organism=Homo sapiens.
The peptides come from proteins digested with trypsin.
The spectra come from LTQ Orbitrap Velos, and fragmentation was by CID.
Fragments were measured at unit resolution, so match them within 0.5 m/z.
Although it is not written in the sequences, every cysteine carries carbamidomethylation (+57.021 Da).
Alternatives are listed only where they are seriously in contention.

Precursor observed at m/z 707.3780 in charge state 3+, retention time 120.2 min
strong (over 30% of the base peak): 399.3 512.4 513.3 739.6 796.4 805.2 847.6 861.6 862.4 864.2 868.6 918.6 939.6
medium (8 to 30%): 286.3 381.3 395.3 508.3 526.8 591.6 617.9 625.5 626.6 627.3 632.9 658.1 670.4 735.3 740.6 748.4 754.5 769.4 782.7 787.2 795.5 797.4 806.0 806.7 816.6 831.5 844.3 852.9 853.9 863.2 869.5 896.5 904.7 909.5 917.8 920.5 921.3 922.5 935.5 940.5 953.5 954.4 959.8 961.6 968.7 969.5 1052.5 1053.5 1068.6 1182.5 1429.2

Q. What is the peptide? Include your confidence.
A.
* WFHPNITGVEAENLLLTR(+10.01)	high, 99%

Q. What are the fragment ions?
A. y2 (286.3); y3 (399.3); y4 (512.4); y5 (625.5); y6 (739.6); y7 (868.6); y8 (939.6); y9 (1068.6); b6 (795.5); b7 (896.5); b8 (953.5); b9 (1052.5); b9++ (526.8); b10++ (591.6); b13++ (748.4); b14++ (805.2); b15++ (861.6); b17++ (968.7); y3-H2O (381.3); y15-H2O++ (816.6); b8-H2O (935.5); b11-H2O++ (617.9); y4 13C (513.3); y6 13C (740.6); y7 13C (869.5); y8 13C (940.5); b8 13C (954.4); b9 13C (1053.5)

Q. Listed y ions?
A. y2, y3, y4, y5, y6, y7, y8 and y9.